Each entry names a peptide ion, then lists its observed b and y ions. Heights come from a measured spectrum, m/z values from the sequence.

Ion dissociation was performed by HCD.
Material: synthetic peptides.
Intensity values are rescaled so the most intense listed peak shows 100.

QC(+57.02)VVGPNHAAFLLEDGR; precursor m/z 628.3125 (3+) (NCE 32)
175.119 69 y1
232.140 100 y2
289.096 17 b2
295.151 5 y5++
347.167 39 y3
351.693 3 y6++
388.165 10 b3
446.708 3 b8++
476.210 40 y4
482.227 9 b9++
517.745 2 b10++
544.255 4 b5
564.793 17 y10++
589.294 38 y5
621.815 3 y11++
670.341 14 y12++
698.852 68 y13++
702.378 22 y6
748.386 22 y14++
797.920 13 y15++
826.398 2 b15++
849.446 23 y7
877.936 5 y16++
920.484 58 y8
963.447 5 b9
991.521 30 y9
1128.580 9 y10

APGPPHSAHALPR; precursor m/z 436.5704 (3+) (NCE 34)
169.097 20 b2
175.119 19 y1
226.119 6 b3
272.172 26 y2
297.180 31 y5++
322.661 4 b7++
376.214 10 y7++
385.256 20 y3
426.709 3 b9++
444.744 46 y8++
456.293 50 y4
493.270 65 y9++
541.796 54 y10++
570.307 61 y11++
593.352 33 y5
618.833 5 y12++
644.315 3 b7
664.389 28 y6
751.421 77 y7
888.480 41 y8
985.533 100 y9

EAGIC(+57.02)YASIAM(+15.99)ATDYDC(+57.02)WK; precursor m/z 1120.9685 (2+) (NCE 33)
147.113 40 y1
201.087 24 b2
258.108 100 b3
371.193 20 b4
1470.624 39 b14

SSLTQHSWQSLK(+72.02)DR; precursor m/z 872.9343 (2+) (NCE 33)
175.071 4 b2
175.119 29 y1
288.155 11 b3
290.146 7 y2
389.203 16 b4
464.220 10 b8++
490.262 14 y3
517.262 4 b5
603.346 8 y4
614.807 26 y9++
654.321 15 b6
678.836 5 y10++
690.378 28 y5
729.360 12 y11++
741.353 11 b7
785.902 5 y12++
818.437 22 y6
829.418 2 y13++
927.432 4 b8
1004.516 48 y7
1055.490 5 b9
1091.548 100 y8
1228.607 67 y9
1356.666 20 y10
1457.713 14 y11
1570.750 5 b13

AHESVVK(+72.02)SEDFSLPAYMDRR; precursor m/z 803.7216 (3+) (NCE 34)
166.114 10 y2++
175.119 73 y1
209.103 100 b2
312.161 12 b6++
331.220 39 y2
338.146 35 b3
425.178 12 b4
454.724 9 y7++
524.246 10 b5
628.316 35 y10++
893.925 15 y14++
908.441 10 y7
943.459 32 y15++
992.993 9 y16++
1036.510 26 y17++
1101.031 65 y18++
1388.633 8 b12

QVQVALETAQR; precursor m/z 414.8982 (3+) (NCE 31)
175.119 100 y1
228.134 23 b2
303.178 28 y2
356.193 37 b3
359.198 18 y6++
374.215 19 y3
455.261 39 b4
475.262 78 y4
508.280 23 y9++
526.298 30 b5
604.305 52 y5
639.382 15 b6
717.389 52 y6

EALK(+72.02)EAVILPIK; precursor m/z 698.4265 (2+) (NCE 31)
147.113 31 y1
201.087 40 b2
260.197 5 y2
357.250 100 y3
463.763 1 b8++
470.334 30 y4
514.287 15 b4
541.845 9 y9++
583.418 15 y5
598.387 6 y10++
625.374 1 b11++
643.330 4 b5
682.486 16 y6
714.367 4 b6
753.523 28 y7
813.435 5 b7
882.566 47 y8
926.519 2 b8
1082.682 18 y9
1195.766 4 y10
1249.740 1 b11
1266.803 1 y11

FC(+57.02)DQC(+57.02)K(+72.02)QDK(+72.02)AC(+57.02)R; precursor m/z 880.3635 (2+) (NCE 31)
175.119 100 y1
456.173 14 b6++
551.192 8 b4
606.303 4 y4
721.330 7 y5
1452.621 2 y10